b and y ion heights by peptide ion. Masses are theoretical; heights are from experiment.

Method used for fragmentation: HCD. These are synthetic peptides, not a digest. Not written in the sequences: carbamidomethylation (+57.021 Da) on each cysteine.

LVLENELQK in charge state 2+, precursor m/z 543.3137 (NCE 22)
> 147.1128:5 <y1>
> 213.1598:52 <b2>
> 275.1714:3 <y2>
> 326.2438:6 <b3>
> 388.2554:2 <y3>
> 437.2375:28 <y7²⁺>
> 455.2864:3 <b4>
> 486.7717:4 <y8²⁺>
> 517.2980:2 <y4>
> 631.3409:10 <y5>
> 760.3835:20 <y6>
> 873.4677:100 <y7>
> 939.5146:3 <b8>
> 972.5360:6 <y8>

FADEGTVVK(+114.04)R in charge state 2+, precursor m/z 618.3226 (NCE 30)
> 175.1190:16 <y1>
> 219.1128:36 <b2>
> 334.1397:41 <b3>
> 387.2350:2 <y6²⁺>
> 417.2568:19 <y2>
> 451.7563:1 <y7²⁺>
> 463.1823:7 <b4>
> 509.2698:10 <y8²⁺>
> 516.3253:41 <y3>
> 520.2038:2 <b5>
> 544.7884:7 <y9²⁺>
> 615.3937:39 <y4>
> 621.2515:2 <b6>
> 716.4413:30 <y5>
> 720.3199:2 <b7>
> 773.4628:100 <y6>
> 902.5054:37 <y7>
> 1017.5323:80 <y8>
> 1088.5695:17 <y9>

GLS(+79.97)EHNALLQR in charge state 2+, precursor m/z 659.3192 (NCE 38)
> 171.1128:4 <b2>
> 175.1190:36 <y1>
> 303.1775:17 <y2>
> 416.2616:22 <y3>
> 426.2459:25 <y7²⁺>
> 529.3456:22 <y4>
> 600.3828:52 <y5>
> 714.4257:100 <y6>
> 851.4846:47 <y7>
> 980.5272:18 <y8>